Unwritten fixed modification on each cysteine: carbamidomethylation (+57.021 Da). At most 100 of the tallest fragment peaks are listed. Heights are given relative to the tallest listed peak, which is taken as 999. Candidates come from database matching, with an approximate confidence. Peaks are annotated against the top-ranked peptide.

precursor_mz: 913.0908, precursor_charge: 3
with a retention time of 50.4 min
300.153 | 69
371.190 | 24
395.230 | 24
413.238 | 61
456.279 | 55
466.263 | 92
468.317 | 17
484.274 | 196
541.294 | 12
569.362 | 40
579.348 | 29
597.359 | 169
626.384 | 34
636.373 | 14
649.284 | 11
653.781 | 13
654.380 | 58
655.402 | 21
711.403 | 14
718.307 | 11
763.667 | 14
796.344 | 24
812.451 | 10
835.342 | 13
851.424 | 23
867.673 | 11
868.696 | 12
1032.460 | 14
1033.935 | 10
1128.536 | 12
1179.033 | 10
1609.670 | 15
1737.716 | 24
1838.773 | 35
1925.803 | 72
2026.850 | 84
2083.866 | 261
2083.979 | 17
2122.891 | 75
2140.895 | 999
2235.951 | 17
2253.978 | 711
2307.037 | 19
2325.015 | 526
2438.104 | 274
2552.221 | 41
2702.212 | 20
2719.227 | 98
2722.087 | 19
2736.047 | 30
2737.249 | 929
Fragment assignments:
796.344: y6
653.781: y11^2
718.307: y12^2 +E
1609.670: y14 +SS
1737.716: y15 +Q
1838.773: y16 +T
1925.803: y17 +S
2026.850: y18 +T
2083.866: y19 +G
2140.895: y20 +G
2253.978: y21 +I
2325.015: y22 +A
2438.104: y23 +L
300.153: b3 +EGI
413.238: b4 +L
484.274: b5 +A
597.359: b6 +I
654.380: b7 +G
711.403: b8 +G
812.451: b9 +T
1033.935: y19-NH3^2
2122.891: y20-H2O
2235.951: y21-H2O
395.230: b4-H2O
466.263: b5-H2O
579.348: b6-H2O
636.373: b7-H2O
456.279: a5
569.362: a6
626.384: a7
2737.249: precursor
Top candidate: EGILAIGGTSTQSSEGTQHSFSEEER [0.99]
Modifications: none
Mass error: +1.1 ppm
Matched intensity: 92%
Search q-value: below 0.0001
Observed mass: 2736.251 Da
Residues the ladder does not order: E1-I3, G16-S20, F21-R26

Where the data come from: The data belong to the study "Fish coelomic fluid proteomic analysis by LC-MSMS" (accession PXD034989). Proteins were proteolysed with trypsin. Which instrument? timsTOF Pro.